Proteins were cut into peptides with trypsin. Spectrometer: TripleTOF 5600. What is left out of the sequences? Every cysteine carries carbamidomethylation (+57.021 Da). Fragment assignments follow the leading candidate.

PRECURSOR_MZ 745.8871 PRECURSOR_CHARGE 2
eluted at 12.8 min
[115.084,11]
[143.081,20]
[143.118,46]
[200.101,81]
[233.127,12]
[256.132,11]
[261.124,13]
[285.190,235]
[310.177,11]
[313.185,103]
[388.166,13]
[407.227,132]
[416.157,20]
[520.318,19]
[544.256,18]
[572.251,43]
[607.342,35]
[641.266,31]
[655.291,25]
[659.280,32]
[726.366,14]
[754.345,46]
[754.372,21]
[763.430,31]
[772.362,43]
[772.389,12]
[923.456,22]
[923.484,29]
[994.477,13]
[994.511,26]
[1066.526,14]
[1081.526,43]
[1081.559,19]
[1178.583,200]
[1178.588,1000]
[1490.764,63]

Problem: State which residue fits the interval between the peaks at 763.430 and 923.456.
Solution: The distance between the peaks is 160.026, which fits the residue mass of cysteine (C) with carbamidomethylation, 160.031.

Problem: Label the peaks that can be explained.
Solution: y11 (1178.588) | a4 (285.190) | y3 (407.227) | b4 (313.185) | b3 (200.101) | p (1490.764) | int(PSACGV) (572.251) | y10 (1081.526) | y5 (607.342) | y7 (763.430) | y9 (994.511) | y8 (923.456) | int(PSAC) (416.157) | b2 (143.081) | y4 (520.318) | b12-H2O (1066.526) | int(PY) (261.124) | int(ACGV) (388.166) | int(PY-CO) (233.127) | y2 (310.177)

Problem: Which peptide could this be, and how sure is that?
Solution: AAGIPSACGVSIPYK
How sure: very high
Also possible: none close